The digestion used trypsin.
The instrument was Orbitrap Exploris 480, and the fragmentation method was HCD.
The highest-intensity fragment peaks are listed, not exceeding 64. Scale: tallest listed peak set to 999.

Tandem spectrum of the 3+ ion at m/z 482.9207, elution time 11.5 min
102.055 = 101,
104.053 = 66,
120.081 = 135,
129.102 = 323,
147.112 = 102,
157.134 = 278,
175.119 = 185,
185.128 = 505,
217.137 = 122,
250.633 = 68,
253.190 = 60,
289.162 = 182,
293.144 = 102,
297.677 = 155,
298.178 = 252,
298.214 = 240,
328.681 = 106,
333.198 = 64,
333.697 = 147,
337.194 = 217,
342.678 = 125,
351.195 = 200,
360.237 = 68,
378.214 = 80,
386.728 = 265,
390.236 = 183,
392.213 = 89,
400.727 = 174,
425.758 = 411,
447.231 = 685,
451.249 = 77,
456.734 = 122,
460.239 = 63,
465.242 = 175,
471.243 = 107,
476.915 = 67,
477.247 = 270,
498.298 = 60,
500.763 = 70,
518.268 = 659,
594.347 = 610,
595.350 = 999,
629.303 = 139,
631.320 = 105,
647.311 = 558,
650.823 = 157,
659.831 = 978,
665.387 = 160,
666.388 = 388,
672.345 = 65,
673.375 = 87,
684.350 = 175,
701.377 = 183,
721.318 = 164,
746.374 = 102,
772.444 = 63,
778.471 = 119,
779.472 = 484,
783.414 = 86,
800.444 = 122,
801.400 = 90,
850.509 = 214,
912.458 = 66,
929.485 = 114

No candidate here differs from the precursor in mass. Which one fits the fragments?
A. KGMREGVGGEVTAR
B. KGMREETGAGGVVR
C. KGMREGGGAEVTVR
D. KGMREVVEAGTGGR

D = KGMREVVEAGTGGR.

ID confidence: secure, 99%
Fragment ions: 175.119: y1, 289.162: y3, 447.231: y5, 518.268: y6, 647.311: y7, 746.374: y8, 631.320: y12^2, 659.831: y13^2, 701.377: b6, 351.195: b6^2, 800.444: b7, 400.727: b7^2, 929.485: b8, 465.242: b8^2, 500.763: b9^2, 250.633: y6-H2O^2, 629.303: y7-H2O, 650.823: y13-H2O^2, 293.144: b5-NH3^2, 684.350: b6-NH3, 342.678: b6-NH3^2, 783.414: b7-NH3, 392.213: b7-NH3^2, 912.458: b8-NH3, 456.734: b8-NH3^2, 476.915: precursor-H2O^3, 477.247: precursor-NH3^3, 102.055: immonium E, 104.053: immonium M